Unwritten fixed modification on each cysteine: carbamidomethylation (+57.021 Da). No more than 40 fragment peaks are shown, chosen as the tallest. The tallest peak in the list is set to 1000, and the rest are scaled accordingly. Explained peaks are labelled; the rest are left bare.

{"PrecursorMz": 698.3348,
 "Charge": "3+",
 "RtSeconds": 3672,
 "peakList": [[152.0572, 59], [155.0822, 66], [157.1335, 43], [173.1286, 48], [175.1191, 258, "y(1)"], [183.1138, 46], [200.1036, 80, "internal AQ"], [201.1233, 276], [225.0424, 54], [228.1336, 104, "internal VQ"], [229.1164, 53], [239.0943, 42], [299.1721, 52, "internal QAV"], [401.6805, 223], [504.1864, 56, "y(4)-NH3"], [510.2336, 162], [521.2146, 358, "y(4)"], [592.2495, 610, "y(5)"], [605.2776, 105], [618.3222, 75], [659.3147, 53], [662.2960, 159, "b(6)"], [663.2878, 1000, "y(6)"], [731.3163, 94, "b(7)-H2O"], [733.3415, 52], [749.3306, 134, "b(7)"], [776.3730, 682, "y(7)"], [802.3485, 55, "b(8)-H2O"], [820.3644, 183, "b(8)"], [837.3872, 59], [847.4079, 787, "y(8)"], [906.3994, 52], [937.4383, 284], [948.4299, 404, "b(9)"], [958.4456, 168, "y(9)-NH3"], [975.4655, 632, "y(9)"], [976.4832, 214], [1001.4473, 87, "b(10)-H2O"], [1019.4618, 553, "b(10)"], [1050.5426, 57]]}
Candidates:
  LPSCGFSAQAVQALAACGER, probability 98%
Elemental formula: C87H141N27O29S2; Calculated monoisotopic mass: 2091.9830 Da; Backbone bonds with an ion: 12 of 19; Order taken from the database: L1-F6, C17-E19

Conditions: Sample details: organism: Bacillus sp. Proteins were subjected to digestion with trypsin.